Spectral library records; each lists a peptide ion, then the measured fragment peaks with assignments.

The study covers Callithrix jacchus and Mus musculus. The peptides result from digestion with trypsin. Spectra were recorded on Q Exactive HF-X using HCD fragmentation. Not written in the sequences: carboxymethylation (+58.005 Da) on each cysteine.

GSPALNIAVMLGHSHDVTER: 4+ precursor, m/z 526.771
<peak mz="145.061" i="33"/> (b2)
<peak mz="147.113" i="32"/>
<peak mz="159.091" i="45"/>
<peak mz="169.097" i="76"/> (internal PA)
<peak mz="175.119" i="74"/> (y1)
<peak mz="187.144" i="84"/>
<peak mz="199.180" i="48"/>
<peak mz="215.139" i="26"/>
<peak mz="217.136" i="25"/>
<peak mz="228.134" i="50"/> (internal LN)
<peak mz="251.101" i="41"/>
<peak mz="274.118" i="52"/>
<peak mz="282.180" i="31"/> (internal PAL)
<peak mz="299.171" i="28"/> (internal ALN)
<peak mz="302.113" i="37"/>
<peak mz="304.211" i="32"/>
<peak mz="396.224" i="92"/> (internal PALN)
<peak mz="405.210" i="29"/> (y3)
<peak mz="458.309" i="27"/>
<peak mz="481.313" i="28"/>
<peak mz="490.730" i="28"/> (y8 2+)
<peak mz="504.276" i="62"/> (y4)
<peak mz="509.309" i="93"/> (internal PALNI)
<peak mz="519.240" i="69"/> (y9 2+)
<peak mz="575.783" i="73"/> (y10 2+)
<peak mz="580.345" i="47"/> (internal PALNIA)
<peak mz="619.303" i="38"/> (y5)
<peak mz="641.303" i="94"/> (y11 2+)
<peak mz="651.332" i="40"/>
<peak mz="673.798" i="48"/>
<peak mz="690.837" i="72"/> (y12 2+)
<peak mz="717.311" i="34"/>
<peak mz="726.356" i="39"/> (y13 2+)
<peak mz="750.404" i="34"/>
<peak mz="756.361" i="61"/> (y6)
<peak mz="825.361" i="26"/>
<peak mz="828.493" i="76"/>
<peak mz="843.393" i="100"/> (y7)
<peak mz="1037.474" i="54"/> (y9)
<peak mz="1150.560" i="25"/> (y10)
Est. probability: 99%

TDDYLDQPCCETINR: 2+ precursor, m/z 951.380
<peak mz="136.076" i="17"/> (imm Y)
<peak mz="147.076" i="20"/>
<peak mz="175.119" i="10"/> (y1)
<peak mz="217.082" i="10"/> (b2)
<peak mz="246.144" i="18"/>
<peak mz="251.102" i="13"/> (internal DY-CO)
<peak mz="279.097" i="9"/> (internal DY)
<peak mz="332.108" i="52"/> (b3)
<peak mz="367.233" i="9"/>
<peak mz="391.160" i="13"/>
<peak mz="424.257" i="9"/>
<peak mz="442.264" i="9"/>
<peak mz="467.175" i="19"/> (a4)
<peak mz="474.232" i="12"/>
<peak mz="490.227" i="18"/>
<peak mz="492.243" i="11"/>
<peak mz="495.171" i="16"/> (b4)
<peak mz="503.294" i="8"/> (y4)
<peak mz="504.239" i="9"/>
<peak mz="510.255" i="13"/>
<peak mz="575.279" i="11"/>
<peak mz="577.336" i="9"/>
<peak mz="587.318" i="17"/>
<peak mz="593.290" i="10"/>
<peak mz="605.326" i="9"/>
<peak mz="606.358" i="12"/>
<peak mz="608.253" i="9"/> (b5)
<peak mz="670.356" i="12"/>
<peak mz="674.348" i="15"/>
<peak mz="688.366" i="31"/>
<peak mz="706.378" i="15"/>
<peak mz="767.390" i="9"/>
<peak mz="769.423" i="14"/>
<peak mz="787.434" i="23"/>
<peak mz="1051.416" i="100"/> (y8)
<peak mz="1162.446" i="18"/> (y9-NH3)
<peak mz="1179.476" i="14"/> (y9)
<peak mz="1233.599" i="10"/>
<peak mz="1294.500" i="33"/> (y10)
<peak mz="1407.583" i="13"/> (y11)
Est. probability: 99%